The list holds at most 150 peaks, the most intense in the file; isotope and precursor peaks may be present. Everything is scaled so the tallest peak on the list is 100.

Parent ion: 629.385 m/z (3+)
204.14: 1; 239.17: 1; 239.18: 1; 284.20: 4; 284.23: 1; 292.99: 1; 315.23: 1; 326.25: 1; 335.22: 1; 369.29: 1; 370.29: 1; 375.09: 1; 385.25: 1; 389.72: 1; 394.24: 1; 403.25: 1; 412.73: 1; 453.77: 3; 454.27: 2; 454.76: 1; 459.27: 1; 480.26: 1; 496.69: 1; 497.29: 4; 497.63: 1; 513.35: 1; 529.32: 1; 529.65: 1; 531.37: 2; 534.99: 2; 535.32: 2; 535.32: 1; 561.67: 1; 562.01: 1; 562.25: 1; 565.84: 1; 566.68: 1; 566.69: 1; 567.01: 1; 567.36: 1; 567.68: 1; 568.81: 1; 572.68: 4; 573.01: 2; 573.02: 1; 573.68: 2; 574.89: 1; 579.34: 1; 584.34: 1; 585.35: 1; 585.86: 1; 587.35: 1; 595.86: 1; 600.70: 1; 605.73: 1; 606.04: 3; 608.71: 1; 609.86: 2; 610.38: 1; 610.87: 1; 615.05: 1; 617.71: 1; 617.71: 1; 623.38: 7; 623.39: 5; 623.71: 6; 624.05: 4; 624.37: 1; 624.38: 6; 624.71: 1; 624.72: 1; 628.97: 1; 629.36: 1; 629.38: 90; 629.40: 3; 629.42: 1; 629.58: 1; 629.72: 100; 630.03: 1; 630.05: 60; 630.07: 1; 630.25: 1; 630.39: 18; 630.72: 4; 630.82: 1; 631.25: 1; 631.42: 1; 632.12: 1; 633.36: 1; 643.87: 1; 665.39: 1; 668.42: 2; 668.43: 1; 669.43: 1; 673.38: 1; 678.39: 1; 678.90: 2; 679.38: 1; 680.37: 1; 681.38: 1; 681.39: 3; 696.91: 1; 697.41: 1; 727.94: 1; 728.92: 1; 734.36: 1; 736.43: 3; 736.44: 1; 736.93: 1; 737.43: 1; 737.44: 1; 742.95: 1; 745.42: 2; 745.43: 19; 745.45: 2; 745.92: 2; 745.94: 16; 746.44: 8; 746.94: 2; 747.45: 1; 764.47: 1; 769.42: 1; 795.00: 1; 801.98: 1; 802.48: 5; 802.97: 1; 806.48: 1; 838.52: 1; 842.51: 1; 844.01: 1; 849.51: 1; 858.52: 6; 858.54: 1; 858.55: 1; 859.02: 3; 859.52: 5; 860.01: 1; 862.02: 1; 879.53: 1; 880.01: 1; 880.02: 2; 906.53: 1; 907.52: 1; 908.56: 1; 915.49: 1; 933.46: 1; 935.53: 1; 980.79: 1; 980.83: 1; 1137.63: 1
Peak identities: 531.37: y5 | 668.42: y6 | 403.25: y7²⁺ | 906.53: y8 | 453.77: y8²⁺ | 568.81: y10²⁺ | 696.91: y12²⁺ | 745.43: y13²⁺ | 801.98: y14²⁺ | 534.99: y14³⁺ | 858.52: y15²⁺ | 572.68: y15³⁺ | 284.20: b3 | 609.86: b11²⁺ | 678.39: b12²⁺ | 736.43: y13-H2O²⁺ | 849.51: y15-H2O²⁺ | 862.02: b16-NH3²⁺ | 623.38: prec-H2O³⁺ | 629.38: prec³⁺ | 326.25: internal-VLL | 584.34: internal-PKKTE | 454.27: y8²⁺ M+1 | 535.32: y14³⁺ M+1 | 573.01: y15³⁺ M+1 | 623.71: prec-H2O³⁺ M+1 | 624.05: prec-H2O³⁺ M+2 | 624.38: prec-H2O³⁺ M+3 | 697.41: y12²⁺ M+1 | 736.93: y13-H2O²⁺ M+1 | 737.43: y13-H2O²⁺ M+2 | 737.44: y13-H2O²⁺ M+2 | 745.94: y13²⁺ M+1 | 746.44: y13²⁺ M+2 | 746.94: y13²⁺ M+3 | 859.02: y15²⁺ M+1 | 859.52: y15²⁺ M+2
Shortlist:
- AVLLPKKTETHHKAKGK: very high, 99%
Modifications: none; Chemical formula: C85H148N26O22; Cleavages seen: 9 of 16; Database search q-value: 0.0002; Protein: Histone H2A type 1-K (H2ac15, Q8CGP7); Precursor neutral mass: 1885.133 Da; Residues the ladder does not order: A1-V2, T8-E9, K13-K17

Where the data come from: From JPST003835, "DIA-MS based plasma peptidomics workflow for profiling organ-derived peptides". The sample originates from Mus musculus. Recorded for this sample: material: liver; extract: endogenous peptide extract. Undigested sample; no protease applied. Instrument: timsTOF HT.